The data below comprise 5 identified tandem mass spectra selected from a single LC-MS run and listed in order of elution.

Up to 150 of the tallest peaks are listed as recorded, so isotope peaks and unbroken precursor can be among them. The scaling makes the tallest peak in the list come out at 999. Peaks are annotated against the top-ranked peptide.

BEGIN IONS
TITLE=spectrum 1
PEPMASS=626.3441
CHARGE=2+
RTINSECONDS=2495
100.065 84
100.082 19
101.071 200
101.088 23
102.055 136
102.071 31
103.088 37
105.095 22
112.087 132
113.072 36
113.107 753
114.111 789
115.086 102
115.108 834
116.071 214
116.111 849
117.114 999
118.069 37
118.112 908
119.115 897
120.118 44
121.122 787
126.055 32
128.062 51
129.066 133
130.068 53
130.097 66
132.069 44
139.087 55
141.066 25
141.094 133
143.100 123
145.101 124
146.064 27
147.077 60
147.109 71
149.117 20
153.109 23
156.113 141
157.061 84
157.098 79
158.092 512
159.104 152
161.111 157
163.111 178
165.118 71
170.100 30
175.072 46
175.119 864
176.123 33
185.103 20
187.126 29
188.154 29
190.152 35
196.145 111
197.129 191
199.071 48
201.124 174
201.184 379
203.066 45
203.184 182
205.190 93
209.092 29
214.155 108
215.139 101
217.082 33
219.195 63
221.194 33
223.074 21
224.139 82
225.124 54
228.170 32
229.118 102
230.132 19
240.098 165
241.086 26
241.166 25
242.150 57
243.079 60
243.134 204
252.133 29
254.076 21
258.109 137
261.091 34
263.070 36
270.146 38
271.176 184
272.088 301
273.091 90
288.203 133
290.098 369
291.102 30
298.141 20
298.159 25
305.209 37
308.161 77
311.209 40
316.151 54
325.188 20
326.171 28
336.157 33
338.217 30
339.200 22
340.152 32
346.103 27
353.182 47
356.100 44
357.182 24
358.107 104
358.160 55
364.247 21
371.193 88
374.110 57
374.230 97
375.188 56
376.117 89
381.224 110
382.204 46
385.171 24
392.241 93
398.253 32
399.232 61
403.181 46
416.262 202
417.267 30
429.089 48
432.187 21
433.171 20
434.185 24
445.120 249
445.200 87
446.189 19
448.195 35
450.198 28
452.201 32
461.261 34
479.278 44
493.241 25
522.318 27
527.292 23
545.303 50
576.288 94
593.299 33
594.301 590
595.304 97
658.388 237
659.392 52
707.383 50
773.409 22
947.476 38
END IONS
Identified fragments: y1 +R = 175.119, y2 +L = 288.203, y3 +Q = 416.262, y4 +E = 545.303, y5 +L = 658.388, y6 +D = 773.409, b1 +(itraq8)-S = 392.241, b2 +S = 479.278, b3 +D = 594.301, b4 +L = 707.383, y1-NH3 = 158.092, y2-NH3 = 271.176, y3-H2O = 398.253, y3-NH3 = 399.232, y4-H2O = 527.292, b2-H2O = 461.261, b3-H2O = 576.288, a1 = 364.247, internal SDL-H2O = 298.141, internal SDL = 316.151, internal DLE-H2O = 340.152, internal LEQ-H2O = 353.182, internal DLE = 358.160, internal LEQ = 371.193, internal SDLE = 445.200, Q immonium = 101.071, E immonium = 102.055, R-NH3 immonium = 112.087, tag ion = 305.209, reporter ion = 113.107, reporter ion = 114.111, reporter ion = 115.108, reporter ion = 116.111, reporter ion = 117.114, reporter ion = 118.112, reporter ion = 119.115, reporter ion = 120.118, reporter ion = 121.122, y1 M+1 = 176.123, y3 M+1 = 417.267, b3 M+1 = 595.304, y5 M+1 = 659.392
Sequence: (itraq8)-SSDLEQLR, near certain
Mods: an iTRAQ 8-plex tag on the N-terminus | Molecular formula: C45[13C]7H90N15[15N]O19 | Error: -2.9 ppm | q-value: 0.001

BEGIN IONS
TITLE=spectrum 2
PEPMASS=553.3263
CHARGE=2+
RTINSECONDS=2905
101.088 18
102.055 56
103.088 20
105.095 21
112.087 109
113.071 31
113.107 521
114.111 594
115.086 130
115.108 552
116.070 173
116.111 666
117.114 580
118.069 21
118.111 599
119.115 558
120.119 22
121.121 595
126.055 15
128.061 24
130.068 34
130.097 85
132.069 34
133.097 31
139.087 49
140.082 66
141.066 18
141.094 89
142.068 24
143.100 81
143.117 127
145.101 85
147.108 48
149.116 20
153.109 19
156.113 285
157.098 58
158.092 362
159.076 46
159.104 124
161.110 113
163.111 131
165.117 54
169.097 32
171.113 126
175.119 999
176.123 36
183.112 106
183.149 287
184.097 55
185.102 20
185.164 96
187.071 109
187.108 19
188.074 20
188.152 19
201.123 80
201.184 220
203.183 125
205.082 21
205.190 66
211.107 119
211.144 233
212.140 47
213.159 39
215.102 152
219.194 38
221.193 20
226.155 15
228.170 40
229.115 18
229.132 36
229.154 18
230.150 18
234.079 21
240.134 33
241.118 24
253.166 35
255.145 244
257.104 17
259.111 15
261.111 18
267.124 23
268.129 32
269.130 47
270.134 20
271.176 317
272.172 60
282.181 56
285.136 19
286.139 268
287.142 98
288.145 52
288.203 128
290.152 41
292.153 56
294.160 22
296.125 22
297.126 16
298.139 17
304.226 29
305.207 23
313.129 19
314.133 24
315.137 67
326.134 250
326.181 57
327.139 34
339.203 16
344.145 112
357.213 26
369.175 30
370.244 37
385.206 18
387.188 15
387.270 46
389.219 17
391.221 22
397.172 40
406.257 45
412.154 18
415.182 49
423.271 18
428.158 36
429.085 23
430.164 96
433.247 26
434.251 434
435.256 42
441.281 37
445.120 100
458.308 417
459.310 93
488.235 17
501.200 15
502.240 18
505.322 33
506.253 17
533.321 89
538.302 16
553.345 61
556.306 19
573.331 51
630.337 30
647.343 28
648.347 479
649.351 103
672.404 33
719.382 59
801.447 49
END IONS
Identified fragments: y1 +R = 175.119, y2 +L = 288.203, y3 +V = 387.270, y4 +A = 458.308, y5 +D = 573.331, y6 +V = 672.404, b1 +(itraq8)-E = 434.251, b2 +V = 533.321, b3 +D = 648.347, b4 +A = 719.382, y1-NH3 = 158.092, y2-NH3 = 271.176, y3-NH3 = 370.244, y4-NH3 = 441.281, y5-NH3 = 556.306, b3-H2O = 630.337, a1 = 406.257, a2 = 505.322, internal VDA = 286.139, internal VDAV = 385.206, E immonium = 102.055, R-NH3 immonium = 112.087, tag ion = 305.207, reporter ion = 113.107, reporter ion = 114.111, reporter ion = 115.108, reporter ion = 116.111, reporter ion = 117.114, reporter ion = 118.111, reporter ion = 119.115, reporter ion = 120.119, reporter ion = 121.121, y1 M+1 = 176.123, internal VDA M+1 = 287.142, b1 M+1 = 435.256, y4 M+1 = 459.310, b3 M+1 = 649.351
Sequence: (itraq8)-EVDAVLR, near certain
Mods: an iTRAQ 8-plex tag on the N-terminus | Molecular formula: C41[13C]7H84N13[15N]O15 | Error: -5.9 ppm | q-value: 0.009

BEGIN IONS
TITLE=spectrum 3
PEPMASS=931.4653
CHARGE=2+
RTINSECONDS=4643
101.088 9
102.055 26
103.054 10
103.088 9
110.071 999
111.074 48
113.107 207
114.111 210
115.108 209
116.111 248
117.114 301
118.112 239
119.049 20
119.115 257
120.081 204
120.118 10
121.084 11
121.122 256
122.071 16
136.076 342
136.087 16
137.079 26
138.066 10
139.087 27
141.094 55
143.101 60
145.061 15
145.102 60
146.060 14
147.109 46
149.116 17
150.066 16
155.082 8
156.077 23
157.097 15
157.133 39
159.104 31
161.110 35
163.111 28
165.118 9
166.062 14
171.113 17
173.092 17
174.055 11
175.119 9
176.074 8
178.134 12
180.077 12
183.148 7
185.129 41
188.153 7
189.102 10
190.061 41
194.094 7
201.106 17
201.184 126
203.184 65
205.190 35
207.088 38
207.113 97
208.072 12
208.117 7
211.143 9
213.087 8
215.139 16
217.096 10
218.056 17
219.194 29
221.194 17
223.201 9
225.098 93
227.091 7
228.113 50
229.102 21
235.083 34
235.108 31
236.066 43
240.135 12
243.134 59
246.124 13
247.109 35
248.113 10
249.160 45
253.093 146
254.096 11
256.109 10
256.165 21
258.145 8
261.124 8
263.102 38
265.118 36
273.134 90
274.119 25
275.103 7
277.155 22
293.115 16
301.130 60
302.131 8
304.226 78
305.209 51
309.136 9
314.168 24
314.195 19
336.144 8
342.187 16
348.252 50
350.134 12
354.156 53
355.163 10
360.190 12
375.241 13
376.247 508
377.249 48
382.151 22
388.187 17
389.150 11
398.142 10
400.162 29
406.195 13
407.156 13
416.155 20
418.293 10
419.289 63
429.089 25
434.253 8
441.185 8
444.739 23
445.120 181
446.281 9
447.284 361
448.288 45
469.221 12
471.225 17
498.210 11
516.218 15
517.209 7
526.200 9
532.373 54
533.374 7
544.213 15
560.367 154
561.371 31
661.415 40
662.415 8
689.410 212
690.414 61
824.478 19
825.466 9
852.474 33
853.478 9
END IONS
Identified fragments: b1 +(itraq8)-A = 376.247, b2 +A = 447.284, b3 +L = 560.367, b4 +E = 689.410, b5 +Y = 852.474, y1-H2O = 102.055, y2-H2O = 173.092, a1 = 348.252, a2 = 419.289, a3 = 532.373, a4 = 661.415, a5 = 824.478, internal GS = 145.061, internal AL-CO = 157.133, internal LG = 171.113, internal AL = 185.129, internal SF-CO = 207.113, internal LE-CO = 215.139, internal SF-H2O = 217.096, internal DH-CO = 225.098, internal SF = 235.108, internal LGS-H2O = 240.135, internal LE = 243.134, internal YL-CO = 249.160, internal DH = 253.093, internal LGS = 258.145, internal FD = 263.102, internal EY-CO = 265.118, internal HY-CO = 273.134, internal EY-H2O = 275.103, internal YL = 277.155, internal EY = 293.115, internal HY = 301.130, internal ALE = 314.168, internal SFD = 350.134, internal LEY-H2O = 388.187, internal FDH = 400.162, internal LEY = 406.195, internal GSFD = 407.156, internal DHY = 416.155, H immonium = 110.071, Y immonium = 136.076, tag ion = 305.209, reporter ion = 113.107, reporter ion = 114.111, reporter ion = 115.108, reporter ion = 116.111, reporter ion = 117.114, reporter ion = 118.112, reporter ion = 119.115, reporter ion = 120.118, reporter ion = 121.122, H immonium M+1 = 111.074, Y immonium M+1 = 137.079, internal SF-CO M+1 = 208.117, internal DH M+1 = 254.096, internal HY M+1 = 302.131, b1 M+1 = 377.249, b2 M+1 = 448.288, a3 M+1 = 533.374, b3 M+1 = 561.371, a4 M+1 = 662.415, b4 M+1 = 690.414, b5 M+1 = 853.478
Sequence: (itraq8)-AALEYLGSFDHYAT, very likely
Mods: an iTRAQ 8-plex tag on the N-terminus | Molecular formula: C79[13C]7H124N19[15N]O26 | Error: -2.2 ppm | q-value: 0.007

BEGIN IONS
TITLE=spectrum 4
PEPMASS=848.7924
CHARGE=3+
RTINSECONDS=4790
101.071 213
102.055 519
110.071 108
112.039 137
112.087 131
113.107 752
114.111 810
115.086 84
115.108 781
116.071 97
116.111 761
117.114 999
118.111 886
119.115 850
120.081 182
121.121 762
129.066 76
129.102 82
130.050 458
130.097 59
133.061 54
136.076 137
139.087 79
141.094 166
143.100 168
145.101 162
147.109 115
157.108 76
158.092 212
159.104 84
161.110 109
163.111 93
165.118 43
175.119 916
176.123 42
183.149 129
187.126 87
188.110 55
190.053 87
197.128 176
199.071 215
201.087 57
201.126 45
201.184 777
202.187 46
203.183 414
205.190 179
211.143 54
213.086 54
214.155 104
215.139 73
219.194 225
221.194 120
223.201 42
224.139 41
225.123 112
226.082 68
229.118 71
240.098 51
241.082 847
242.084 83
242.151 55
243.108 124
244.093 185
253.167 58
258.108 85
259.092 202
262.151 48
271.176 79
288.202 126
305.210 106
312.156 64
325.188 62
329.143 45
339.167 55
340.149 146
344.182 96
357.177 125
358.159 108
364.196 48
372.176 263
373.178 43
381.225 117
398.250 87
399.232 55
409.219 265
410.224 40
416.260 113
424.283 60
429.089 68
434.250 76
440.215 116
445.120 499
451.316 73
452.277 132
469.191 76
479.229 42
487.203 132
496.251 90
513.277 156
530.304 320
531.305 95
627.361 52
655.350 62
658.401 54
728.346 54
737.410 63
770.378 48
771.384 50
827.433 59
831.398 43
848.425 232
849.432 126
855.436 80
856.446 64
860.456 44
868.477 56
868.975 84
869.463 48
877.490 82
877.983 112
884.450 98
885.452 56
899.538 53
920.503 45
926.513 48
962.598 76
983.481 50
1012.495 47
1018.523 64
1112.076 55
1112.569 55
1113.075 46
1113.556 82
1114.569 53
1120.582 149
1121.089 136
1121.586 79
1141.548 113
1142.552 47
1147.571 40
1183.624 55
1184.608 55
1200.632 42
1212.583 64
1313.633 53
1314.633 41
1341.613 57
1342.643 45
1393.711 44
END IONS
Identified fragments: y1 +R = 175.119, y2 +I = 288.202, y3 +Q = 416.260, y4 +N = 530.304, y5 +K(itraq8) = 962.598, b1 +(ac)-S = 130.050, b2 +E = 259.092, b3 +L = 372.176, b4 +D = 487.203, b6 +QL = 728.346, b7 +R = 884.450, b8 +Q = 1012.495, b9 +E = 1141.548, b10 +A = 1212.583, y1-H2O = 157.108, y1-NH3 = 158.092, y2-NH3 = 271.176, y3-H2O = 398.250, y3-NH3 = 399.232, y4-NH3 = 513.277, b2-H2O = 241.082, b4-H2O = 469.191, b16-NH3^2 = 1120.582, a1 = 102.055, a3 = 344.182, a7 = 856.446, a9 = 1113.556, internal QEA = 329.143, internal ELD-H2O = 340.149, internal LDQ = 357.177, internal ELD = 358.159, Q immonium = 101.071, R-NH3 immonium = 112.087, tag ion = 305.210, reporter ion = 113.107, reporter ion = 114.111, reporter ion = 115.108, reporter ion = 116.111, reporter ion = 117.114, reporter ion = 118.111, reporter ion = 119.115, reporter ion = 121.121, y1 M+1 = 176.123, b2-H2O M+1 = 242.084, b3 M+1 = 373.178, y4 M+1 = 531.305, b7 M+1 = 885.452, a9 M+1 = 1114.569, b16-NH3^2 M+1 = 1121.089, b16-NH3^2 M+2 = 1121.586, b9 M+1 = 1142.552
Sequence: (ac)-SELDQLRQEAEQLK(itraq8)NQIR, near certain
Mods: acetylation on the N-terminus and an iTRAQ 8-plex tag on K14 | Molecular formula: C100[13C]7H182N33[15N]O37 | Error: -2.2 ppm | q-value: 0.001

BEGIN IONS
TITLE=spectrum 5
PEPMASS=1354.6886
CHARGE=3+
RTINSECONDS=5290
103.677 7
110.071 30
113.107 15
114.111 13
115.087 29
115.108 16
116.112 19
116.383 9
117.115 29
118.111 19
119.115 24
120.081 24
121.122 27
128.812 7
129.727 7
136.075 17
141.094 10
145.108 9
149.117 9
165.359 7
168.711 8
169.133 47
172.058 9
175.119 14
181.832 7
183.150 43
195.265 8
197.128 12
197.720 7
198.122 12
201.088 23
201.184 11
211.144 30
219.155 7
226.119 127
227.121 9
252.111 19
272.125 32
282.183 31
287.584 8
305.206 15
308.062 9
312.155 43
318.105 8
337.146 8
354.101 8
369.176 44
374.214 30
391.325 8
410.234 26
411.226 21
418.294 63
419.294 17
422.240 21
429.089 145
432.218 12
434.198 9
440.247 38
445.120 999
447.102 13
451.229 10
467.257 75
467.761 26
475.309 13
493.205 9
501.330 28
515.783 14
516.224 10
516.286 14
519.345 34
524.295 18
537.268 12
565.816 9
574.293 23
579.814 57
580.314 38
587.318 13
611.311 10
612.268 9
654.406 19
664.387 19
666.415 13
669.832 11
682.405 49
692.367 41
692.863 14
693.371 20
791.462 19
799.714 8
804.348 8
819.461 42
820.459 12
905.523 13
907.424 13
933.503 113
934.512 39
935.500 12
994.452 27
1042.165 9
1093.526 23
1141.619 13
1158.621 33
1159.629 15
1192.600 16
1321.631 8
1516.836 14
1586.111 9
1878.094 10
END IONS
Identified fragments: y1 +R = 175.119, y4 +AAG = 374.214, y6 +AE = 574.293, y9 +GFE = 907.424, y10 +S = 994.452, y11 +V = 1093.526, y12 +V = 1192.600, y13 +E = 1321.631, b1 +(itraq8)-L = 418.294, b2 +T = 519.345, b3 +Y = 682.405, b4 +H = 819.461, b4^2 = 410.234, b5 +N = 933.503, b5^2 = 467.257, b6^2 +P = 515.783, b7 +Q = 1158.621, b7^2 = 579.814, b9^2 +PQ = 692.367, b2-H2O = 501.330, b3-H2O = 664.387, a3 = 654.406, a4 = 791.462, a5 = 905.523, internal VDG = 272.125, internal PLA = 282.183, internal PVD = 312.155, internal PVDG = 369.176, internal PLAE = 411.226, internal PQPV = 422.240, internal PQPQ = 451.229, internal TYHN = 516.224, internal PQPVD = 537.268, internal PLAEAE = 611.311, H immonium = 110.071, Y immonium = 136.075, tag ion = 305.206, reporter ion = 113.107, reporter ion = 114.111, reporter ion = 115.108, reporter ion = 116.112, reporter ion = 117.115, reporter ion = 118.111, reporter ion = 119.115, reporter ion = 121.122, b1 M+1 = 419.294, b5^2 M+1 = 467.761, b6^2 M+1 = 516.286, b7^2 M+1 = 580.314, b9^2 M+1 = 692.863, b9^2 M+2 = 693.371, b4 M+1 = 820.459, b5 M+1 = 934.512, b5 M+2 = 935.500, b7 M+1 = 1159.629
Sequence: (itraq8)-LTYHNPQPQPVDGVFVYPLAEAEVVSGFEAEAAGR, very likely
Mods: an iTRAQ 8-plex tag on the N-terminus | Molecular formula: C178[13C]7H277N46[15N]O56 | Error: -0.9 ppm | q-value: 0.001

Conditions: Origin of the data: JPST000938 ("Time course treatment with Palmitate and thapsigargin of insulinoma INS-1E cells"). Derived from Rattus rattus. Rat INS-1E insulinoma cells were treated with palmitate or thapsigargin over a time course (0, 4, 16, 24 h) in biological duplicate, each set labelled with iTRAQ 8-plex. The study maps the beta-cell proteome response to lipotoxicity and ER stress. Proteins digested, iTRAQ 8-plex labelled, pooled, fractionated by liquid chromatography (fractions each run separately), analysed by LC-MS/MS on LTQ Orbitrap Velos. Sample conditions: material: INS-1E insulinoma cells; strain: INS-1E. The digest was prepared with trypsin. Tandem mass spectra were obtained on LTQ Orbitrap Velos by means of HCD fragmentation.